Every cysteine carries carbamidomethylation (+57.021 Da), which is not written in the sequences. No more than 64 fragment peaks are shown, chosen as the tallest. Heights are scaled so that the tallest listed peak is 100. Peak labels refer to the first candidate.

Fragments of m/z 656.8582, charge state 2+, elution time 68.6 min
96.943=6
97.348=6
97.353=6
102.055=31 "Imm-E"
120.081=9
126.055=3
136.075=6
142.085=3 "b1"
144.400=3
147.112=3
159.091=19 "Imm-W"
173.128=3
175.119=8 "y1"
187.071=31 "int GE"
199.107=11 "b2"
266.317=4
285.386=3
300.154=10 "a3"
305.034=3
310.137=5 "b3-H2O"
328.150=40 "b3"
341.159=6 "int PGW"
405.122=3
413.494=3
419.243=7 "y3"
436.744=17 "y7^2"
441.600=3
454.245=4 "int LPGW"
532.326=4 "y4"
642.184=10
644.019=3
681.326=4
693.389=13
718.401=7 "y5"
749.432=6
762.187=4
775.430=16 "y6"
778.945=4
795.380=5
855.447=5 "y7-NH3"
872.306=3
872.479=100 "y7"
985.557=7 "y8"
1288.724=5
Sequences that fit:
1. [+27.9949]-LGELPGWILMR (85%)
PTMs: formylation on the N-terminus
Calculated monoisotopic mass: 1311.7009 Da
Precursor error: +0.7 ppm
Backbone bonds with an ion: 9 of 10
Observed mass: 1311.702 Da
Residues the ladder does not order: L9-M10

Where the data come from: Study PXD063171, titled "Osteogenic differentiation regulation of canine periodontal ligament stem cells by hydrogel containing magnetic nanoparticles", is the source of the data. The sample is from Canis lupus lupus. The proteins had been digested by trypsin. The measurements were made on Q Exactive.